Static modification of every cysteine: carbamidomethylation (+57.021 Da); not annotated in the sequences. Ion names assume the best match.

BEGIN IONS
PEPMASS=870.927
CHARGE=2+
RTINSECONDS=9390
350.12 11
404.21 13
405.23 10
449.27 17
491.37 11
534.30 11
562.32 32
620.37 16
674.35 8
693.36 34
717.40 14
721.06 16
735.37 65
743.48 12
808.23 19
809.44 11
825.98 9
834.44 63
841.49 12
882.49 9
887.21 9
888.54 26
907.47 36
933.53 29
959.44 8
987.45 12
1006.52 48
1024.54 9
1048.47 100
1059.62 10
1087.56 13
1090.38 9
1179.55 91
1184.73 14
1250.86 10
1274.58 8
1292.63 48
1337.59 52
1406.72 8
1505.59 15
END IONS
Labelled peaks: 1048.47 [y10] | 1179.55 [y11] | 735.37 [y7] | 834.44 [y8] | 1337.59 [b12] | 1006.52 [b9] | 1292.63 [y12] | 907.47 [b8] | 693.36 [b6] | 562.32 [b5] | 933.53 [y9] | 808.23 [b7] | 449.27 [b4] | 620.37 [y6] | 717.40 [y7-H2O] | 404.21 [y4] | 534.30 [a5] | 491.37 [y5] | 350.12 [b3] | 1406.72 [b13-H2O] | 1274.58 [y12-H2O]
Likeliest peptide: ADYVIMDVVDESSVAK [0.99]
Elemental formula: C75H121N17O28S | Explained intensity: 77% | Species: Leishmania donovani | Observed mass: 1739.839 Da

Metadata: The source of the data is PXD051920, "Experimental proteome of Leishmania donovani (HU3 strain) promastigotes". Biological source: Leishmania donovani. Recorded for this sample: strain: HU3; material: promastigote cells; time: mid-logarithmic growth phase; medium: RPMI with 10% fetal bovine serum and hemin. Digestion was done with trypsin. Data were collected on LTQ Orbitrap Velos. Fragments were measured at unit resolution, so match them within 0.5 m/z.